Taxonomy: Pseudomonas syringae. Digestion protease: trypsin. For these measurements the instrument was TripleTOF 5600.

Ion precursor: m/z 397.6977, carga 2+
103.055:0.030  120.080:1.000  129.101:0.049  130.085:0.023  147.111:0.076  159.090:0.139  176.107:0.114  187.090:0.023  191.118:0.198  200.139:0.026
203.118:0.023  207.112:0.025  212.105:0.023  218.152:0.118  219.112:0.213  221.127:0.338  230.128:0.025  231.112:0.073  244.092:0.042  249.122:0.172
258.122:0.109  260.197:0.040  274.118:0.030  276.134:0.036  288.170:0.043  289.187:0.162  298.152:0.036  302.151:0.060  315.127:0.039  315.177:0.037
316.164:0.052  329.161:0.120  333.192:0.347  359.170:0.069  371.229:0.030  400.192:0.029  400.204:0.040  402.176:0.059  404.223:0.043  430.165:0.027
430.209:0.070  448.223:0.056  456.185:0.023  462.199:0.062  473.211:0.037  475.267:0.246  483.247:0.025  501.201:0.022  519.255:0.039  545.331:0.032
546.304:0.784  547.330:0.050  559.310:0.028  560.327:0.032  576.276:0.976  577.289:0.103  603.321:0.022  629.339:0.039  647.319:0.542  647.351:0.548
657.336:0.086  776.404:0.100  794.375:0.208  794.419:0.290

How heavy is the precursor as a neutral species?
793.381 Da, obtained as 2 × (m/z − 1.00728).

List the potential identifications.
FAGADWK (confidence 99%)

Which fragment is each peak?
| m/z | ion |
|---|---|
| 120.08 | imm(F) |
| 129.10 | y1-18 |
| 130.09 | y1-17 |
| 147.11 | y1 |
| 159.09 | imm(W) |
| 191.12 | a2 |
| 219.11 | b2 |
| 244.09 | internal GAD |
| 258.12 | b3-18 |
| 276.13 | b3 |
| 315.13 | internal AGAD |
| 316.16 | y2-17 |
| 329.16 | b4-18 |
| 333.19 | y2 |
| 430.21 | y3-18 |
| 448.22 | y3 |
| 462.20 | b5 |
| 519.26 | y4 |
| 576.28 | y5 |
| 647.32 | y6 |

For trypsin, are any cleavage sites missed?
There are none.

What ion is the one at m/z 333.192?
It is y2 at m/z 333.192: the last 2 residues (WK), charge 1+.

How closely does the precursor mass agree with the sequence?
Compared with the calculated m/z (397.6952), the error amounts to +6.2 ppm.

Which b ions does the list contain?
b2, b3 and b5.